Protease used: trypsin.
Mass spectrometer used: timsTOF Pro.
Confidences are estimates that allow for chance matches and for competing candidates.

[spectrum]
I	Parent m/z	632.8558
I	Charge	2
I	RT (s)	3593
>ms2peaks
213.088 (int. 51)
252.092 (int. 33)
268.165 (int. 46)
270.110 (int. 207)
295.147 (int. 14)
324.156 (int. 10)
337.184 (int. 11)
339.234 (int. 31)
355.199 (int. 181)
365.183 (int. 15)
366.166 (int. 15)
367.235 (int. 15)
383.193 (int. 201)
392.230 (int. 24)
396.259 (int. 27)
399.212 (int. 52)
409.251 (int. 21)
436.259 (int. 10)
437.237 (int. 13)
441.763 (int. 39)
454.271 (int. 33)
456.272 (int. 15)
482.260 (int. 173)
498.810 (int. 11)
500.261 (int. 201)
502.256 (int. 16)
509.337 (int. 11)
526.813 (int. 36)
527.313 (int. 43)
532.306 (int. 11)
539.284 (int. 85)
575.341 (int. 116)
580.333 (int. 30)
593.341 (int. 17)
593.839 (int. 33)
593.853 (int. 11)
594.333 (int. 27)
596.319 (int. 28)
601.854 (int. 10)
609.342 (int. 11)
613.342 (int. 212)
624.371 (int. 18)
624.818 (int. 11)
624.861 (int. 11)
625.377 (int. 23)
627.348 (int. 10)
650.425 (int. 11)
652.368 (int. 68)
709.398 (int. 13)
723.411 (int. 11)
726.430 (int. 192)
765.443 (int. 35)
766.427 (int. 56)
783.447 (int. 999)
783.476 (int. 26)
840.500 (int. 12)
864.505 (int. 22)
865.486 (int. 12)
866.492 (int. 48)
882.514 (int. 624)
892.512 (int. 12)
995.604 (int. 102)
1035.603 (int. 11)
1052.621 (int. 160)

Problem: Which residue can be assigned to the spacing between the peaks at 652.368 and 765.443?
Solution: The match is leucine or isoleucine (L/I): gap 113.075, residue mass 113.084.

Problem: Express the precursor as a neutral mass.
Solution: Evaluating 2 × (m/z − 1.00728) gives 1263.697 Da.

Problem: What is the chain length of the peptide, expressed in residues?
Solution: It has 12 residues.

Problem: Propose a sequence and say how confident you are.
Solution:
1. DPGLVGLLTSHR (high)

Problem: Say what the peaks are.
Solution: {"213.088": "b2+", "268.165": "internal PGL", "270.110": "b3+", "295.147": "y2-NH3+", "355.199": "y6-NH3++", "365.183": "b4-H2O+", "367.235": "internal PGLV", "383.193": "b4+", "392.230": "y7++", "399.212": "y3+", "441.763": "y8++", "482.260": "b5+", "500.261": "y4+", "526.813": "y10++", "527.313": "y10++ iso1", "539.284": "b6+", "575.341": "y11++", "596.319": "y5-NH3+", "613.342": "y5+", "624.371": "a7+", "652.368": "b7+", "709.398": "y6-NH3+", "726.430": "y6+", "765.443": "b8+", "766.427": "y7-NH3+", "783.447": "y7+", "864.505": "y8-H2O+", "865.486": "y8-NH3+", "866.492": "b9+", "882.514": "y8+", "995.604": "y9+", "1035.603": "y10-NH3+", "1052.621": "y10+"}

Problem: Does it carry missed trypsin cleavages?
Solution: No site was missed.